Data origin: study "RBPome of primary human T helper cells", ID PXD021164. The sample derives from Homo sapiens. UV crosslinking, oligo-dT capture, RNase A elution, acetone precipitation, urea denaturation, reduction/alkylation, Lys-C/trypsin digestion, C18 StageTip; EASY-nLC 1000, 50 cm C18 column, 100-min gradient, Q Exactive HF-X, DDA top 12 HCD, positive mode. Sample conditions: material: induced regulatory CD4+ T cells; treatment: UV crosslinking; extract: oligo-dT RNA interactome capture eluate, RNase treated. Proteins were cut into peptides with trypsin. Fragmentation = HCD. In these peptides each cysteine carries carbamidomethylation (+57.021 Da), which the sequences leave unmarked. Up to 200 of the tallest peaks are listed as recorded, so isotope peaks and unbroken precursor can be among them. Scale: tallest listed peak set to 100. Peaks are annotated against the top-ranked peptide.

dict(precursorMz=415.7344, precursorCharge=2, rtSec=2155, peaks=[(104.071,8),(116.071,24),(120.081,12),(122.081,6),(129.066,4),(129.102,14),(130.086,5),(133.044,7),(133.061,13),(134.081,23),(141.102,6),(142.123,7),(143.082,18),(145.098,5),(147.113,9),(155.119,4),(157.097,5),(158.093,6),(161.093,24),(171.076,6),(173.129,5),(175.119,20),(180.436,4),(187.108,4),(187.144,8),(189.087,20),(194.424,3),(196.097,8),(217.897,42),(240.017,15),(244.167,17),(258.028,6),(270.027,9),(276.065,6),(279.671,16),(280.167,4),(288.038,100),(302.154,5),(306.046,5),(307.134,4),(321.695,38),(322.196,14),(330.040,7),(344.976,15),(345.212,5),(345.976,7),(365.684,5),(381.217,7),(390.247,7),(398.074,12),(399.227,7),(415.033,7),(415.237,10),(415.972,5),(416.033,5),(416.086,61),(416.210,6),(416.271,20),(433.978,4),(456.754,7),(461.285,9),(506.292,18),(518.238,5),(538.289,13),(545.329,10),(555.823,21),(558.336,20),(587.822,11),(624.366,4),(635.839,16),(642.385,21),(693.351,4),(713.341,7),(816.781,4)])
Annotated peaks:
- 147.113: y1 +K
- 244.167: y2 +P
- 345.212: y3 +T
- 545.329: y5 +SL
- 642.385: y6 +P
- 321.695: y6 2+
- 189.087: b2 +ST
- 129.102: y1-H2O
- 130.086: y1-NH3
- 624.366: y6-H2O
- 171.076: b2-H2O
- 161.093: a2
- 399.227: internal TPSL
- 322.196: y6 2+ isotope
Call: STPSLTPK
Certainty: 95%
Modified residues: none
Chemical formula: C36H63N9O13
Error: -0.3 ppm
Bonds covered: 5 of 7
Source protein: Cytoplasmic polyadenylation element-binding protein 2 (CPEB2, Q7Z5Q1)
Residues: 183-190
Organism: Homo sapiens
Measured neutral mass: 829.454 Da